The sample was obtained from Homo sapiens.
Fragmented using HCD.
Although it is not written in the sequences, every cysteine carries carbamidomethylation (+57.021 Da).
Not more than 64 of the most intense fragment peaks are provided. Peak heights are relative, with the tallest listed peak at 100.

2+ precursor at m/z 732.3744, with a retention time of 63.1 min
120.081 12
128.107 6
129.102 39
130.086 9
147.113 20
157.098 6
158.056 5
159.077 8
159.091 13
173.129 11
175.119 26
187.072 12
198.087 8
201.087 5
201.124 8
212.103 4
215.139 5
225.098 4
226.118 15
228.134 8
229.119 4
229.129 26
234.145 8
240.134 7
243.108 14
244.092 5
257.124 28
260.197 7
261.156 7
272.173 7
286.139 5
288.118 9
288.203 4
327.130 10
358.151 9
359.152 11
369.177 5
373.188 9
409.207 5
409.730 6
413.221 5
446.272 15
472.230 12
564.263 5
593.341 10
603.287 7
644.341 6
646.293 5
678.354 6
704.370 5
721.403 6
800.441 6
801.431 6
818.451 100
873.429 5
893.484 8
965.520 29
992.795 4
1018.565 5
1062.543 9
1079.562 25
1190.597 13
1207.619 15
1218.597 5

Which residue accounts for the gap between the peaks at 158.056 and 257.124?
The two peaks differ by 99.068; this matches valine (V), residue mass 99.068.

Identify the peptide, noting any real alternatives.
  (+43.01)-GGVQNFPQFSALR - near certain

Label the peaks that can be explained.
Imm-F: 120.081
int. GV-28: 129.102
int. GV: 157.098
b2: 158.056
int. SA: 159.077
y1: 175.119
int. PQ: 226.118
int. VQ: 228.134
a3: 229.129
int. QN: 243.108
b3: 257.124
y2: 288.203
int. FPQ: 373.188
y7^2: 409.730
y4: 446.272
y5: 593.341
int. PQFSAL: 644.341
b6: 646.293
y6-17: 704.370
y6: 721.403
y7-18: 800.441
y7-17: 801.431
y7: 818.451
y8: 965.520
y9-17: 1062.543
y9: 1079.562
y10-17: 1190.597
y10: 1207.619

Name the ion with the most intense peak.
m/z 818.451 is identified as y7, representing the last 7 residues (PQFSALR), charge 1+.

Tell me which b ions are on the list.
b2, b3 and b6.

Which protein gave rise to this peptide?
E3 ubiquitin-protein ligase HUWE1 (HUWE1, Q7Z6Z7), residues 1228 to 1240.

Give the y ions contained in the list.
y1, y2, y4, y5, y6, y7, y8, y9 and y10.